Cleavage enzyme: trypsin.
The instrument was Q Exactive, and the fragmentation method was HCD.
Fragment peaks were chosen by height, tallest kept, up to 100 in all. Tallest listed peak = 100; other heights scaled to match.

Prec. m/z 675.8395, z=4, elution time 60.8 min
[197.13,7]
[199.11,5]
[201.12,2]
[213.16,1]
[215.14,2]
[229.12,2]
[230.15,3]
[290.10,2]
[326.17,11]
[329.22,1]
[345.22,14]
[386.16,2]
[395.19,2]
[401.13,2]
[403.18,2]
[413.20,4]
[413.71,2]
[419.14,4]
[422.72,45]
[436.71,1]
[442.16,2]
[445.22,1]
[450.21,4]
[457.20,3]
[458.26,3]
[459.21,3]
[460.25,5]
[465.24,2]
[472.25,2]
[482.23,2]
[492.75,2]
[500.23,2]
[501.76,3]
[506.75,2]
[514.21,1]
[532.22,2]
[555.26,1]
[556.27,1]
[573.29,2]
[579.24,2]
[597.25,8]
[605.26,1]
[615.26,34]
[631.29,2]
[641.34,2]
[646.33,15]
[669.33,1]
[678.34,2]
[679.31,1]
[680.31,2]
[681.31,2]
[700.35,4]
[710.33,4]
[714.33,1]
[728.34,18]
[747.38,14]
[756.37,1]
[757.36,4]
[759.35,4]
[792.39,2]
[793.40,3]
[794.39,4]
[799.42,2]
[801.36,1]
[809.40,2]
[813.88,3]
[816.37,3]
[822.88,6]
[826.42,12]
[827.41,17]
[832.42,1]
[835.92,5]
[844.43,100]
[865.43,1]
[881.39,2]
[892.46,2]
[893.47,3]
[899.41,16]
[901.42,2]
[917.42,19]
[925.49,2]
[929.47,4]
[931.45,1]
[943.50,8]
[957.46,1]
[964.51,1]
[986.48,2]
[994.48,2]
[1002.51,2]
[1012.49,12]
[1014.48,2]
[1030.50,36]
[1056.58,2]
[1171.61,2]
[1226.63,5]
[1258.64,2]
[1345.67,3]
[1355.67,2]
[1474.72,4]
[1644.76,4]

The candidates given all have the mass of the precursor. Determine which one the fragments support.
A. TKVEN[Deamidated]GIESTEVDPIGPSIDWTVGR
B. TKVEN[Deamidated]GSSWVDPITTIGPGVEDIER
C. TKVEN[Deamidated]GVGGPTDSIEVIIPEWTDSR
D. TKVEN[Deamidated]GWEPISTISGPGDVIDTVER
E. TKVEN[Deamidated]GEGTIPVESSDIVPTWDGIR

E fits best.

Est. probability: 0.98
Assignments: {"internal-PV": 197.13, "internal-PT": 199.11, "internal-VE-CO": 201.12, "internal-IV": 213.16, "internal-TI": 215.14, "internal-VE": 229.12, "b2": 230.15, "internal-SSD": 290.10, "internal-PVE": 326.17, "b3": 329.22, "y3": 345.22, "internal-VESS": 403.18, "internal-PVES": 413.20, "y7-H2O^2": 413.71, "internal-ESSD": 419.14, "y7^2": 422.72, "b9-H2O^2": 450.21, "b4": 458.26, "b9^2": 459.21, "y4": 460.25, "y8^2": 472.25, "b10-H2O^2": 506.75, "internal-PVESSD": 615.26, "y5": 646.33, "b13-H2O^2": 669.33, "b13^2": 678.34, "y6": 747.38, "b15-H2O^2": 756.37, "b7": 759.35, "b16-H2O^2": 813.88, "b8": 816.37, "b16^2": 822.88, "y7-H2O": 826.42, "y15^2": 835.92, "y7": 844.43, "y16^2": 892.46, "b9-H2O": 899.41, "b9": 917.42, "y8-H2O": 925.49, "y8": 943.50, "a10": 1002.51, "b10-H2O": 1012.49, "b10": 1030.50, "y9": 1056.58, "y10": 1171.61, "b12": 1226.63, "y11": 1258.64, "y12": 1345.67, "b13": 1355.67, "y13": 1474.72, "b16": 1644.76}